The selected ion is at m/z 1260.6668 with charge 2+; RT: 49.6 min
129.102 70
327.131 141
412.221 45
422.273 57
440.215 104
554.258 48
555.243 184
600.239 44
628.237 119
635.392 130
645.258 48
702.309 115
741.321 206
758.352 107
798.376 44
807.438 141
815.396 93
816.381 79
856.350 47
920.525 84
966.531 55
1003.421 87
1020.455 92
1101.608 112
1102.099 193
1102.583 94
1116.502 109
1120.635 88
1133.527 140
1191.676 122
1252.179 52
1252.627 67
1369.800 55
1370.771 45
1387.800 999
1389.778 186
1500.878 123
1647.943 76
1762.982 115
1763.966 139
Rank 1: GFNPDNIDFIPVASLLGDNVFKK - 0.99
Mods: none; Share of listed intensity explained: 77%; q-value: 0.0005; Taxon: Methanococcus maripaludis; Specificity: one end was not made by the enzyme
Labelled peaks: 422.27 = y3; 635.39 = y5; 807.44 = y7; 920.53 = y8; 1120.64 = y10; 1191.68 = y11; 1387.80 = y13; 1500.88 = y14; 1647.94 = y15; 1762.98 = y16; 1101.61 = y20^2+; 645.26 = b6; 758.35 = b7; 1020.46 = b9; 1133.53 = b10; 129.10 = y1-18; 1369.80 = y13-18; 1370.77 = y13-17; 628.24 = b6-17; 741.32 = b7-17; 856.35 = b8-17; 1003.42 = b9-17; 1116.50 = b10-17; 327.13 = int NPD; 440.22 = int PDNI; 555.24 = int PDNID; 702.31 = int PDNIDF

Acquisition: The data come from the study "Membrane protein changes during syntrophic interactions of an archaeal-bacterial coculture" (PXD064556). The study's record names Nitratidesulfovibrio vulgaris str. Hildenborough and Methanococcus maripaludis S2. Digestion of the proteins employed trypsin. Data were collected with HCD fragmentation on Orbitrap Exploris 480.